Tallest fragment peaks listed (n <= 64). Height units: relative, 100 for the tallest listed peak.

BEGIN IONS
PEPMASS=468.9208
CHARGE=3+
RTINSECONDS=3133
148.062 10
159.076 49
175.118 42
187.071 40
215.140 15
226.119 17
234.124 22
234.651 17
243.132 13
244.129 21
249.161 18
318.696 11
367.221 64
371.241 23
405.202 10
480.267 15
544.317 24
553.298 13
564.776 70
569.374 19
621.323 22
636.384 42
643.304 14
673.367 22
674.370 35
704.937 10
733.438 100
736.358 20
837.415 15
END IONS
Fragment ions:
| m/z | ion |
|---|---|
| 175.118 | y1 +R |
| 371.241 | y3 +PV |
| 234.651 | y4²⁺ +P |
| 636.384 | y6 +PA |
| 318.696 | y6²⁺ |
| 733.438 | y7 +P |
| 367.221 | y7²⁺ |
| 553.298 | y10²⁺ +EDK |
| 674.370 | y12²⁺ +EL |
| 187.071 | b2 +GE |
| 480.267 | y9-NH3²⁺ |
| 159.076 | a2 |
| 215.140 | int(EL-CO) |
| 243.132 | int(EL) |
| 244.129 | int(DK) |
Top hit: GELEDKPPAPPVR
Estimated probability: 99%
Mods: none
Elemental formula: C62H101N17O20
Monoisotopic mass: 1403.7409 Da
Share of listed intensity explained: 63%
Cleavages seen: 8 of 12
Protein match: Serine/threonine-protein kinase PAK 2 (Pak2, Q8CIN4)
Protein positions: 5-17
Organism: Mus musculus
Neutral mass: 1403.741 Da
Peptide ends: one end was not made by the enzyme
Residues the ladder does not order: E4-K6, P8-A9, P11-V12

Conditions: Taxon: Mus musculus. Protease: trypsin. Precursors were fragmented using HCD; instrument: Orbitrap Exploris 480.